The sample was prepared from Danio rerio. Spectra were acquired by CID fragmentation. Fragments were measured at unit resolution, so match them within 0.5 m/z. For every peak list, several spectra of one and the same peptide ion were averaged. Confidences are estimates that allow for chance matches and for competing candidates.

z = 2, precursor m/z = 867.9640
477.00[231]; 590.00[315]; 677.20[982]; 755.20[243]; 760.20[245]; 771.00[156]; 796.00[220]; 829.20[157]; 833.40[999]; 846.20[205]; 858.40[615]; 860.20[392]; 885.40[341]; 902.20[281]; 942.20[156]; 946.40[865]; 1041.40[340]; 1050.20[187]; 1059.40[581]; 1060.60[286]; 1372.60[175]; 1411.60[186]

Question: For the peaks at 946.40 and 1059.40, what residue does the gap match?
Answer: It works out to 113.00, which fits leucine or isoleucine (L/I) (residue mass 113.08).

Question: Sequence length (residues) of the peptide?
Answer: 17 residues in total.

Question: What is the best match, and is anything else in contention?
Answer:
- SQFGANAILGVSLAVC(cam)K - almost certain, 99%

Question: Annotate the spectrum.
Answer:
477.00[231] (y4); 590.00[315] (y5); 677.20[982] (y6); 755.20[243] (?); 760.20[245] (y15++); 771.00[156] (?); 796.00[220] (?); 829.20[157] (?); 833.40[999] (y8); 846.20[205] (?); 858.40[615] (?); 860.20[392] (?); 885.40[341] (?); 902.20[281] (b9); 942.20[156] (b10-NH3); 946.40[865] (y9); 1041.40[340] (b11-NH3 or y10-H2O); 1050.20[187] (?); 1059.40[581] (y10); 1060.60[286] (y10 iso1); 1372.60[175] (y14); 1411.60[186] (b15-NH3)

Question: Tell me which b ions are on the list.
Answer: b9.

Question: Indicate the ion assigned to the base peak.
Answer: That peak, m/z 833.40, is y8: the last 8 residues (GVSLAVCK), charge 1+.